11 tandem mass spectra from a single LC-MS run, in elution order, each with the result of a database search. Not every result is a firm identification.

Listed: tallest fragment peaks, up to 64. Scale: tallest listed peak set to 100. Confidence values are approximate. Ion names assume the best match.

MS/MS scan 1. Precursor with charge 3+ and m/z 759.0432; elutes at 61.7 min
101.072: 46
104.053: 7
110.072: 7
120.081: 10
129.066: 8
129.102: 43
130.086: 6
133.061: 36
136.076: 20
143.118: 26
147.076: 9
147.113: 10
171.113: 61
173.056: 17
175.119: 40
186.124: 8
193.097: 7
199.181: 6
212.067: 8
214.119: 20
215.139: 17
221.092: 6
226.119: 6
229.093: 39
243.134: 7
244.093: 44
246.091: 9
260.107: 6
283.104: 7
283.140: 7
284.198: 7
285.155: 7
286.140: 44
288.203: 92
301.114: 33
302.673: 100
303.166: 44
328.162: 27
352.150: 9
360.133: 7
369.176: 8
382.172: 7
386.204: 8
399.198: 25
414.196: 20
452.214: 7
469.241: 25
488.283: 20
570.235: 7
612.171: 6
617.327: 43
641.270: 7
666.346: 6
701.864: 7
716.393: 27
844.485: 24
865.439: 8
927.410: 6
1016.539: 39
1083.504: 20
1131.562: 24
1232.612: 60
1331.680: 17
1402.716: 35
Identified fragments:
  175.119 y1
  288.203 y2
  488.283 y4
  617.327 y5
  716.393 y6
  844.485 y7
  1016.539 y9
  1131.562 y10
  1232.612 y11
  1331.680 y12
  666.346 y12^2
  1402.716 y13
  701.864 y13^2
  865.439 y16^2
  171.113 b2
  286.140 b3
  414.196 b4
  641.270 b6-18
  143.118 a2
  386.204 a4
  173.056 internal-GD
  186.124 internal-NV-28
  214.119 internal-NV
  215.139 internal-EI-28
  229.093 internal-NN
  243.134 internal-EI
  244.093 internal-DQ
  246.091 internal-MN
  260.107 internal-QM
  285.155 internal-NVA
  301.114 internal-GDQ
  328.162 internal-NNV
  360.133 internal-MNN
  399.198 internal-NNVA
  101.072 imm Q
  104.053 imm M
Putative peptide: LGDQMNNVAVTDGDKVEAEIR with an M+1 precursor (99%)
Matched intensity: 68%
Cleavages seen: 15 of 20

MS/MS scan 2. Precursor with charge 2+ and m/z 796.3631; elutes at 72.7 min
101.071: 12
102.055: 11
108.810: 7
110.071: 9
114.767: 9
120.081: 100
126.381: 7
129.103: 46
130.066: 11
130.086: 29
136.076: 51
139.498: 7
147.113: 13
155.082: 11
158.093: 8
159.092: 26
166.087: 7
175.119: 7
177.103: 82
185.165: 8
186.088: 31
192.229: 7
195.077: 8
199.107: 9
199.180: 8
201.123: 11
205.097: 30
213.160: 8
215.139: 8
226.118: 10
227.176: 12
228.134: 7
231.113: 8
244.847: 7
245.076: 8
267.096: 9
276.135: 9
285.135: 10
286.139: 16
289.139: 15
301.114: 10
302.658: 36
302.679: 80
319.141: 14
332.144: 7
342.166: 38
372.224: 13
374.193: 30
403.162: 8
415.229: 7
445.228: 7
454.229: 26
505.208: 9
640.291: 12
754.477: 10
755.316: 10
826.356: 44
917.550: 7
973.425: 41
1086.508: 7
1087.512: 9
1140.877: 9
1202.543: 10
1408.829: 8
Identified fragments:
  147.113 y1
  454.229 y4
  640.291 y6
  755.316 y7
  826.356 y8
  973.425 y9
  1086.508 y10
  205.097 b2
  319.141 b3
  505.208 b5
  129.103 y1-18
  130.086 y1-17
  177.103 a2
  158.093 internal-NA-28
  186.088 internal-NA
  301.114 internal-NAD
  102.055 imm E
  120.081 imm F
  136.076 imm Y
  1087.512 y10 M+1
Putative peptide: GFNADLFADGESGYK with an M+1 precursor (99%)
Matched intensity: 51%
Cleavages seen: 9 of 14

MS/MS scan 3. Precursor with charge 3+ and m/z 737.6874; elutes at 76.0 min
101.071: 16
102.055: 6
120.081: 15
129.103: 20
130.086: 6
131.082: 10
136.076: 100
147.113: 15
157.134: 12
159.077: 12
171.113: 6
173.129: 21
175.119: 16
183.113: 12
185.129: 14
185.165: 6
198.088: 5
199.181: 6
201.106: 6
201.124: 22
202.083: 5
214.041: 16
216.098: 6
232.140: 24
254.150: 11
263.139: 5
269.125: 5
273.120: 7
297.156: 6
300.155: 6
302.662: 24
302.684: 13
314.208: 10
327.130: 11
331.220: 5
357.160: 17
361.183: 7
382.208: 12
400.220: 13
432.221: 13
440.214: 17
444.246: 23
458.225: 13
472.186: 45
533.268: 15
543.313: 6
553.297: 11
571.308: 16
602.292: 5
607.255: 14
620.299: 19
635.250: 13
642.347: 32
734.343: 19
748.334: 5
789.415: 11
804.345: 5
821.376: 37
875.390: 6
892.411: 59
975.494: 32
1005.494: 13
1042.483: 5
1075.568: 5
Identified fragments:
  175.119 y1
  232.140 y2
  361.183 y3
  432.221 y4
  533.268 y5
  620.299 y6
  734.343 y7
  821.376 y8
  892.411 y9
  1005.494 y10
  201.124 b2
  458.225 b5
  571.308 b6
  1042.483 b10
  602.292 y6-18
  804.345 y8-17
  875.390 y9-17
  183.113 b2-18
  254.150 b3-18
  440.214 b5-18
  553.297 b6-18
  173.129 a2
  543.313 a6
  131.082 internal-SA-28
  157.134 internal-IA-28
  159.077 internal-SA
  171.113 internal-GL
  185.129 internal-IA
  202.083 internal-SN
  273.120 internal-ASN
  300.155 internal-EGL
  357.160 internal-PMQ
  472.186 internal-PMQD
  635.250 internal-PMQDY
  748.334 internal-PMQDYI
  101.071 imm Q
  102.055 imm E
  136.076 imm Y
Putative peptide: LSAEGLPMQDYIASNSTAEGR with an M+1 precursor (99%)
Matched intensity: 67%
Cleavages seen: 14 of 20

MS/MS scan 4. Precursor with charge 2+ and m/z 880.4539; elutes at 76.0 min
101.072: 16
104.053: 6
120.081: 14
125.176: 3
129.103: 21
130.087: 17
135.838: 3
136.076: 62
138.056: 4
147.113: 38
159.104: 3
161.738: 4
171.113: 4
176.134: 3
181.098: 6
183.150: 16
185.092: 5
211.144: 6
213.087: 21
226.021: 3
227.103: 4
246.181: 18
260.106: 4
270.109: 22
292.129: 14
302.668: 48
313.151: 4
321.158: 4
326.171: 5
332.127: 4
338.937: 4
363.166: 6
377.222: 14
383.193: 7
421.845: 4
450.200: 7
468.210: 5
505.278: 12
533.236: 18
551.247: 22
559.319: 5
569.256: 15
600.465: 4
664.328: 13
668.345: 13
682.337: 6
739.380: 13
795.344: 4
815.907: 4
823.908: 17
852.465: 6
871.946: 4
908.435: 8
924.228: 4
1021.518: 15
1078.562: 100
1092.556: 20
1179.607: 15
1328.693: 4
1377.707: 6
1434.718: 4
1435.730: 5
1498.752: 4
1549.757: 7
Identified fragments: -
Putative peptide: no confident match

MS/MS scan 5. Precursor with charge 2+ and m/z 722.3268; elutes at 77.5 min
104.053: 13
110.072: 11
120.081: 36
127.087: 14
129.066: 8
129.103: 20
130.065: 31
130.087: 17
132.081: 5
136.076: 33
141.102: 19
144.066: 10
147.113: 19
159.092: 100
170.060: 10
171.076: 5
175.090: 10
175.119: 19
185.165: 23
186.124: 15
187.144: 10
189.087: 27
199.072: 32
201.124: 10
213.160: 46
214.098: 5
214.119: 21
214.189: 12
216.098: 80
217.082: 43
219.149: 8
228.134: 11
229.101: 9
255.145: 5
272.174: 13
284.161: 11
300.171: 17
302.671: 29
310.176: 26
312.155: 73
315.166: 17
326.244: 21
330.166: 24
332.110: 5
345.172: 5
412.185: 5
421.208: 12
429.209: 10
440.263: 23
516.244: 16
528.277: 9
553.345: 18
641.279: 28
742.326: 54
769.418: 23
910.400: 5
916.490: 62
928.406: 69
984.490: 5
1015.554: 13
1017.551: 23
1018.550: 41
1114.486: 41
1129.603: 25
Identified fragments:
  147.113 y1
  310.176 y2
  641.279 y5
  742.326 y6
  928.406 y7
  1114.486 y8
  217.082 b2
  330.166 b3
  516.244 b4
  129.103 y1-18
  130.087 y1-17
  421.208 y3-18
  910.400 y7-18
  199.072 b2-18
  312.155 b3-18
  189.087 a2
  272.174 internal-IW-28
  300.171 internal-IW
  332.110 internal-SDE
  136.076 imm Y
  159.092 imm W
Putative peptide: N[+0.9840]TIWWTSDEYK (98%)
Matched intensity: 46%
Cleavages seen: 7 of 10

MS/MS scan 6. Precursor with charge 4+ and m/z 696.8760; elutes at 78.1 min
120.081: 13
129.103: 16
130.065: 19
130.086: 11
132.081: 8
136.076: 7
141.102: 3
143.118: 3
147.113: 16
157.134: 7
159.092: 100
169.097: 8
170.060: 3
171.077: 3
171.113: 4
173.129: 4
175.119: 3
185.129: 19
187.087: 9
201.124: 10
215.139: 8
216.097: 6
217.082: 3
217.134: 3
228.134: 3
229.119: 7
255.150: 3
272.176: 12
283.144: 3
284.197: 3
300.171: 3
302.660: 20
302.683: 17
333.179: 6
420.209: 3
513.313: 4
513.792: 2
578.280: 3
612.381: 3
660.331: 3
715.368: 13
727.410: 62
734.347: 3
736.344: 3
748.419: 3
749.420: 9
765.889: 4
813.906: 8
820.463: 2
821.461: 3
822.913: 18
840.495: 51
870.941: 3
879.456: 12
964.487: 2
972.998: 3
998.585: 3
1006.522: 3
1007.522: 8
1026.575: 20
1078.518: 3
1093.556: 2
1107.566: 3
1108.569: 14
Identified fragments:
  147.113 y1
  333.179 y3
  420.209 y4
  578.280 y6
  736.344 y8
  715.368 y14^2
  765.889 y15^2
  822.913 y16^2
  879.456 y17^2
  513.313 b5
  612.381 b6
  727.410 b7
  840.495 b8
  1026.575 b9
  513.792 b9^2
  129.103 y1-18
  130.086 y1-17
  813.906 y16-18^2
  870.941 y17-17^2
  998.585 a9
  201.124 internal-DI-28
  216.097 internal-NT
  228.134 internal-LN
  229.119 internal-DI
  272.176 internal-IW-28
  300.171 internal-IW
  159.092 imm W
Putative peptide: RLVSGVDIWLNTPTRPLEASGTSGEK with an M+1 precursor (99%)
Matched intensity: 63%
Cleavages seen: 13 of 25

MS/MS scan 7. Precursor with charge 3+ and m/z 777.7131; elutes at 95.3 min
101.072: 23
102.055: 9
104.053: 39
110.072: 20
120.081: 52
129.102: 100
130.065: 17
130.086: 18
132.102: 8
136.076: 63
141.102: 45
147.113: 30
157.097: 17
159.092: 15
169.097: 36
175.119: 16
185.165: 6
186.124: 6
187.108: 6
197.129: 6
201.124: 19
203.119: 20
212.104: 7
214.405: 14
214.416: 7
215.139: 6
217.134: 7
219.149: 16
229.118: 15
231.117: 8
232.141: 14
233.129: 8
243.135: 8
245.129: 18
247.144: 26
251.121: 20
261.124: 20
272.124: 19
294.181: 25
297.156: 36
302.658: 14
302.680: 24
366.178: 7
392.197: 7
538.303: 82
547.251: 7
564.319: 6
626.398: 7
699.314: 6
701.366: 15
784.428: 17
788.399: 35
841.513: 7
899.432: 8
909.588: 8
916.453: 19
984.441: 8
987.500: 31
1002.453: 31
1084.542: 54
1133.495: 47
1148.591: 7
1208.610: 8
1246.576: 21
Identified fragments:
  147.113 y1
  294.181 y2
  538.303 y4
  701.366 y5
  788.399 y6
  916.453 y7
  987.500 y8
  1084.542 y9
  157.097 b2
  272.124 b3
  1002.453 b9
  1133.495 b10
  1246.576 b11
  130.086 y1-17
  899.432 y7-17
  984.441 b9-18
  129.102 a2
  141.102 internal-PA-28
  169.097 internal-PA
  201.124 internal-DI-28
  217.134 internal-PF-28
  229.118 internal-DI
  233.129 internal-YP-28
  245.129 internal-PF
  261.124 internal-YP
  297.156 internal-PAQ
  392.197 internal-PFF
  547.251 internal-PAQSY
  101.072 imm Q
  102.055 imm E
  104.053 imm M
  110.072 imm H
  120.081 imm F
  136.076 imm Y
Putative peptide: GVDIYTHSEMLPAQSYPFFK with an M+1 precursor (99%)
Matched intensity: 74%
Cleavages seen: 12 of 19

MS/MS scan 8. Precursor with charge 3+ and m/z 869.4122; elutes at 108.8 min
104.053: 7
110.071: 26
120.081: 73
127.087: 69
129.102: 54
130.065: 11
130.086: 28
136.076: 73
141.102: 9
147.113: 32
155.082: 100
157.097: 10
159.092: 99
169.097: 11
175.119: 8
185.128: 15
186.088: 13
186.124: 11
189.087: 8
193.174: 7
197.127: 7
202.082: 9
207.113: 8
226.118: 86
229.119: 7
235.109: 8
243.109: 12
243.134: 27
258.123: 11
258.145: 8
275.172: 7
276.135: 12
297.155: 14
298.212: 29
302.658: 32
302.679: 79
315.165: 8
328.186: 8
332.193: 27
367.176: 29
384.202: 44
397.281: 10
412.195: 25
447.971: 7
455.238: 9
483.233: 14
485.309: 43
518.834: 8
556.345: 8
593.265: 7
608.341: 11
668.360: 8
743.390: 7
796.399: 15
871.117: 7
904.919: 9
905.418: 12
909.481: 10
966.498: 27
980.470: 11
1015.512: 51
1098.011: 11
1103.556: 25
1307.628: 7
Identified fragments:
  147.113 y1
  275.172 y2
  332.193 y3
  608.341 y5
  796.399 y7
  909.481 y8
  455.238 y8^2
  966.498 y9
  1103.556 y10
  904.919 y16^2
  155.082 b2
  226.118 b3
  412.195 b4
  483.233 b5
  905.418 b17^2
  129.102 y1-18
  130.086 y1-17
  258.145 y2-17
  315.165 y3-17
  127.087 a2
  384.202 a4
  141.102 internal-PA-28
  169.097 internal-PA
  186.088 internal-AN
  202.082 internal-NS
  258.123 internal-AW
  104.053 imm M
  110.071 imm H
  120.081 imm F
  136.076 imm Y
  159.092 imm W
Putative peptide: GPAWANSLFEDNAEHGLGMYLGQK with an M+1 precursor (80%); or GPAWAN[+0.9840]SLFEDNAEHGLGMYLGQK (10%); or GPAWANSLFEDN[+0.9840]AEHGLGMYLGQK (5%)
The extra dalton could be deamidation or an isotope peak.

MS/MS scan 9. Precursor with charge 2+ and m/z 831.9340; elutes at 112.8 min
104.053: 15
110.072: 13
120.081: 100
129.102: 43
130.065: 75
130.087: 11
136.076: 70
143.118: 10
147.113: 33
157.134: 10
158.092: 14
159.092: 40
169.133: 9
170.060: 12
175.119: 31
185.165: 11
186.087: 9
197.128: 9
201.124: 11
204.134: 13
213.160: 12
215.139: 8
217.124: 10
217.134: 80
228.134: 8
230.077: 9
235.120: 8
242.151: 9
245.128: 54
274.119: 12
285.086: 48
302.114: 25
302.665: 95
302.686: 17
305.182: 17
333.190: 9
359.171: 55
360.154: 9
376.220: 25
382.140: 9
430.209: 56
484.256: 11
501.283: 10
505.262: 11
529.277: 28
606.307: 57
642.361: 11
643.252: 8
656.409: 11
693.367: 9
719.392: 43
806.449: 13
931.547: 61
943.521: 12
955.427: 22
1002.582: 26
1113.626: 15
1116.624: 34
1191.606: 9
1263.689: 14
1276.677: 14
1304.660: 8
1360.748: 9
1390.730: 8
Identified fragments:
  147.113 y1
  204.134 y2
  305.182 y3
  376.220 y4
  505.262 y5
  606.307 y6
  719.392 y7
  931.547 y9
  1002.582 y10
  1116.624 y11
  1263.689 y12
  1360.748 y13
  302.114 b2
  129.102 y1-18
  130.087 y1-17
  643.252 b5-17
  274.119 a2
  359.171 internal-PFN
  360.154 internal-DPF
  430.209 internal-PFNA
  529.277 internal-PFNAV
  642.361 internal-PFNAVI
  120.081 imm F
  159.092 imm W
Putative peptide: WDPFNAVIITEATGK with an M+1 precursor (99%)
Matched intensity: 48%
Cleavages seen: 12 of 14

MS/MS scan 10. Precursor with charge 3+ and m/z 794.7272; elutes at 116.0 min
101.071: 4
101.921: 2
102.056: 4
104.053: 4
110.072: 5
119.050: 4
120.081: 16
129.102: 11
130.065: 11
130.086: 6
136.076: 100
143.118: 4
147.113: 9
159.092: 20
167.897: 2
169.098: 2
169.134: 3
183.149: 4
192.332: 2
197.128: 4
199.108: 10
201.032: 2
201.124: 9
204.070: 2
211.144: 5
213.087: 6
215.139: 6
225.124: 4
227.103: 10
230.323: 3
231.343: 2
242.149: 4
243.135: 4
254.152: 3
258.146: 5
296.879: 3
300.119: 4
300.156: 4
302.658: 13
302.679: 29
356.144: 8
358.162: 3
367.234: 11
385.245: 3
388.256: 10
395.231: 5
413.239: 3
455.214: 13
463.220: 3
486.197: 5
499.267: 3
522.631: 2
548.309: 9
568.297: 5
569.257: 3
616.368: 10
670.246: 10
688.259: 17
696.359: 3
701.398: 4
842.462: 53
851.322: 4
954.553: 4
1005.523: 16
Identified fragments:
  147.113 y1
  388.256 y3
  616.368 y5
  842.462 y7
  1005.523 y8
  243.135 b2
  300.156 b3
  413.239 b4
  129.102 y1-18
  130.086 y1-17
  258.146 y2-17
  225.124 b2-18
  395.231 b4-18
  102.056 a1
  215.139 a2
  385.245 a4
  199.108 internal-PE-28
  213.087 internal-PD
  227.103 internal-PE
  242.149 internal-IQ
  300.119 internal-PDS
  356.144 internal-PEE
  358.162 internal-EEV
  455.214 internal-PEEV
  486.197 internal-PDSW
  568.297 internal-PEEVI
  688.259 internal-PDSWSD
  696.359 internal-PEEVIQ
  101.071 imm Q
  136.076 imm Y
  159.092 imm W
Putative peptide: ELGLYPDSWSDIYPEEVIQK with an M+1 precursor (90%)
Matched intensity: 66%
Cleavages seen: 8 of 19

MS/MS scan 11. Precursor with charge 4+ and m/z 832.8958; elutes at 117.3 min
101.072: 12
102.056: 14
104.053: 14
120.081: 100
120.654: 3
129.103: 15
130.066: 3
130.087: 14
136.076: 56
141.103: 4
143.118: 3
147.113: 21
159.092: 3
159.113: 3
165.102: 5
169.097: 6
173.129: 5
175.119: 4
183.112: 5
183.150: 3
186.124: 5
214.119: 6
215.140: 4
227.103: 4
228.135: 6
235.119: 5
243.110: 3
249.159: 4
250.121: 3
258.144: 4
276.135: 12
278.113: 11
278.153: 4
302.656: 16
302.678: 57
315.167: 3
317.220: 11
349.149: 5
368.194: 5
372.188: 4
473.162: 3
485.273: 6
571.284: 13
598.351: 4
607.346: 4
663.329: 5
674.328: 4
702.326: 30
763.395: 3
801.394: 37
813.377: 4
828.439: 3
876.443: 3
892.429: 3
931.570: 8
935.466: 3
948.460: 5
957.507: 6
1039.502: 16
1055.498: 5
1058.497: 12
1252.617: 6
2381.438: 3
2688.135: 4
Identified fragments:
  147.113 y1
  317.220 y3
  159.113 y3^2
  1058.497 y9
  813.377 y14^2
  571.284 b5
  702.326 b6
  801.394 b7
  948.460 b8
  129.103 y1-18
  130.087 y1-17
  674.328 a6
  235.119 internal-PH
  243.110 internal-QN
  250.121 internal-NY-28
  276.135 internal-FQ
  278.113 internal-NY
  349.149 internal-NYA
  101.072 imm Q
  104.053 imm M
  120.081 imm F
  136.076 imm Y
Putative peptide: DRDIAMVFQNYALYPHM[+15.9949]SVYDNMAFGLK with an M+3 precursor (60%); or DRDIAMVFQN[+0.9840]YALYPHM[+15.9949]SVYDNMAFGLK with an M+2 precursor (15%)
The extra dalton could be deamidation or an isotope peak.

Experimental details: Methodological study of metaproteomics on mouse faeces, assessing sample preparation (with or without low speed centrifugation to remove debris) and data analysis strategies such as metagenome-derived versus single-organism databases and one- versus two-step searches. Metaproteome results are compared with metagenome taxonomy and function. Recorded for this sample: organism: mouse gut metagenome; material: faeces. The protease used was trypsin. Measured on Q Exactive HF (HCD).